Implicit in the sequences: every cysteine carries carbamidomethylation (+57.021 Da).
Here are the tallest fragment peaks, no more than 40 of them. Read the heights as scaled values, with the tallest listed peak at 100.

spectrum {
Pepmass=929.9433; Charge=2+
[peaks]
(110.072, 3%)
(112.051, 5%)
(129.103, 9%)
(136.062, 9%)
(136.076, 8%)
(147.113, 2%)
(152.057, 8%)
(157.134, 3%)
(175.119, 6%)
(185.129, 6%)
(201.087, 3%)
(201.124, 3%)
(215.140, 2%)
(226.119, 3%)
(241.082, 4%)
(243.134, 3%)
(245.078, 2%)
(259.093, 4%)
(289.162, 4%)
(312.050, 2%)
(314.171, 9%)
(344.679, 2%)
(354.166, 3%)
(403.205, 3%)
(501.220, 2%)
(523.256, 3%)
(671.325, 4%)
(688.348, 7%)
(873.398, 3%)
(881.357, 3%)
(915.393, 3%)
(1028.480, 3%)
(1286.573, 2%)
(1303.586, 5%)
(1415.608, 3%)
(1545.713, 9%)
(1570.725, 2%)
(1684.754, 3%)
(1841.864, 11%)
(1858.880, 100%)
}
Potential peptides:
- IAELEEELEN(+0.98)ERNNR: very strong
Modifications: deamidation on N10
Error: +0.9 ppm
Intensity explained: 67%
Peak identities: a2 = 157.134; y1 = 175.119; b2 = 185.129; y2 = 289.162; b3 = 314.171; y3 = 403.205; int ELEE = 501.220; y8^2 = 523.256; y5-NH3 = 671.325; y5 = 688.348; y14^2 = 873.398; y7-NH3 = 915.393; y8-NH3 = 1028.480; y10-NH3 = 1286.573; y10 = 1303.586; y11-NH3 = 1415.608; y12 = 1545.713; b13 = 1570.725; b14 = 1684.754; p = 1858.880

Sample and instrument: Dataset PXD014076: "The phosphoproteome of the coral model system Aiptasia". The sample analysed here came from Exaiptasia diaphana. The sample: material: whole anemones; extract: TiO2 phosphopeptide enrichment after high pH fractionation. Enzyme: trypsin. The peak lists were processed by MaxQuant, which moves fragments of known charge to their 1+ m/z.